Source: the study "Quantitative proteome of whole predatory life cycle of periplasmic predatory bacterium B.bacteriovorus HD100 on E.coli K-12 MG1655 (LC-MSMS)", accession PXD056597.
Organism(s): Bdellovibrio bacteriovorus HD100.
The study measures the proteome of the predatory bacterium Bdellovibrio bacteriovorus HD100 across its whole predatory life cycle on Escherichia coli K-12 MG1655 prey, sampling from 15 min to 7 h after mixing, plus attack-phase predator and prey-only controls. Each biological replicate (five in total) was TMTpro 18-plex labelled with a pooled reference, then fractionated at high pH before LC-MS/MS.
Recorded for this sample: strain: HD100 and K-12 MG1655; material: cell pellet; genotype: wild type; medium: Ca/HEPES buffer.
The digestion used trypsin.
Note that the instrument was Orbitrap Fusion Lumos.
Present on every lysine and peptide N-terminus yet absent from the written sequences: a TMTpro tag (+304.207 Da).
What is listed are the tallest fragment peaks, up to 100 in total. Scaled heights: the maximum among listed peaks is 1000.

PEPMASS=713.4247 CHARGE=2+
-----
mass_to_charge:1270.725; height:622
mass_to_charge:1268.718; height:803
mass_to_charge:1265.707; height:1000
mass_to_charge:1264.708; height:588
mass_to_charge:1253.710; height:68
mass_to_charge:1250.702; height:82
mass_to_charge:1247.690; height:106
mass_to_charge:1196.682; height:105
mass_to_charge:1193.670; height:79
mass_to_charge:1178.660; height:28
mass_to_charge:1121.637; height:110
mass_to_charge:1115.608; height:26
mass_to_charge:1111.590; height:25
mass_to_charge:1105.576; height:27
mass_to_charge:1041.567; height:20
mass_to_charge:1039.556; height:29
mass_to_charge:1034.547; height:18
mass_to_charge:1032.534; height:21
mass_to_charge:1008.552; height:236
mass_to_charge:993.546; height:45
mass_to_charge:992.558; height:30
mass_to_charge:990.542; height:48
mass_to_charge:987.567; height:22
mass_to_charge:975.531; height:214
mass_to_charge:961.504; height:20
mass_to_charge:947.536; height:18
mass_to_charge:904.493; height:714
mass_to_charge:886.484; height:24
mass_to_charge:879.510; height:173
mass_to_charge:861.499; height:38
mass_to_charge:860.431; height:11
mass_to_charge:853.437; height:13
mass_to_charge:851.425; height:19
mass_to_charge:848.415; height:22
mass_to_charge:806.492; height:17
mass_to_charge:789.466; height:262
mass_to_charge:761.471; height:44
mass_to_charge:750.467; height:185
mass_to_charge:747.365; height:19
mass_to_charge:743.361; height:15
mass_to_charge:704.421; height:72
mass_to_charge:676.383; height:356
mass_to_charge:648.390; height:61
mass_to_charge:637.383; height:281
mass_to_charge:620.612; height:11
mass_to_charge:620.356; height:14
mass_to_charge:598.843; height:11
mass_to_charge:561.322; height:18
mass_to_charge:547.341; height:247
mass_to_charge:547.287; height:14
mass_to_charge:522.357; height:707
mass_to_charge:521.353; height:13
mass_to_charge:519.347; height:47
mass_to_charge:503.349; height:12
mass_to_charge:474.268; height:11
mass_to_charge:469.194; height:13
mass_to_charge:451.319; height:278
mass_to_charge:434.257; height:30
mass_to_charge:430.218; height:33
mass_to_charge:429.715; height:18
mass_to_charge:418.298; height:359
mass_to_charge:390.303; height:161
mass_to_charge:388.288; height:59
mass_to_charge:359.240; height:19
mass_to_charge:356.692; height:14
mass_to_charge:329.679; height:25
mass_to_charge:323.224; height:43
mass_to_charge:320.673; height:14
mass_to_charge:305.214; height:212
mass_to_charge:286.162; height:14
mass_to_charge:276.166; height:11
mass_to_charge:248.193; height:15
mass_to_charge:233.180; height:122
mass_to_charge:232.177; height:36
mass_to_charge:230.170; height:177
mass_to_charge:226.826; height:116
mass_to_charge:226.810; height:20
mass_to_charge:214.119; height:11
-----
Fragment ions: 451.319 y1+, 522.357 y2+, 637.383 y3+, 750.467 y4+, 879.510 y5+, 1008.552 y6+, 418.298 b1+, 547.341 b2+, 676.383 b3+, 789.466 b4+, 904.493 b5+, 975.531 b6+, 620.356 y3-NH3+, 861.499 y5-H2O+, 990.542 y6-H2O+, 886.484 b5-H2O+, 390.303 a1+, 519.347 a2+, 648.390 a3+, 761.471 a4+, 947.536 a6+, 704.421 parent-H2O++, 305.214 whole tag
Matches: {"LEELDAK": 0.99}
Theoretical neutral mass: 1424.8372 Da
Precursor error: -1.6 ppm
Share of listed intensity explained: 49%
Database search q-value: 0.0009
Protein match: Glutamine--fructose-6-phosphate aminotransferase [isomerizing] (glmS, Q6MHW0)
Precursor neutral mass: 1424.835 Da